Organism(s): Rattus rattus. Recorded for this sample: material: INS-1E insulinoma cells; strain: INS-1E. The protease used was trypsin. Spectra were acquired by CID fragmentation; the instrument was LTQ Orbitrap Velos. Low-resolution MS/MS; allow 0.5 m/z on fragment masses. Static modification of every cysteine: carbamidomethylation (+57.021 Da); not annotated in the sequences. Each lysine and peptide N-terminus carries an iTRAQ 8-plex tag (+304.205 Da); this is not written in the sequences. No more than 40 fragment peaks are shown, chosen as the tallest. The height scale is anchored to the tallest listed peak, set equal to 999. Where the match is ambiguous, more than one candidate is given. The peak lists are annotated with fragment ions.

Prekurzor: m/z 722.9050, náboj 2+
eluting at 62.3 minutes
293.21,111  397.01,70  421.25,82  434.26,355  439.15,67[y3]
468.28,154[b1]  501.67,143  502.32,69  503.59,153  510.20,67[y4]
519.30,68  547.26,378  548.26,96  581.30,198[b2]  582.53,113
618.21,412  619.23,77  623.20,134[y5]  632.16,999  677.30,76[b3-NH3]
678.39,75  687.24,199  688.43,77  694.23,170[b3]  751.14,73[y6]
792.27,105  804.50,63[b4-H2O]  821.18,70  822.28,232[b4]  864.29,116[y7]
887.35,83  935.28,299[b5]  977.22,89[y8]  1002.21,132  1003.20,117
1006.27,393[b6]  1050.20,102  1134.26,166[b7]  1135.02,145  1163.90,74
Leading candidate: YILQLAQEY, probability 99%
Calculated monoisotopic mass: 1443.7916 Da | Error: +2.6 ppm | Intensity explained: 35% | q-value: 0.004 | Cleavage: one end was not made by the enzyme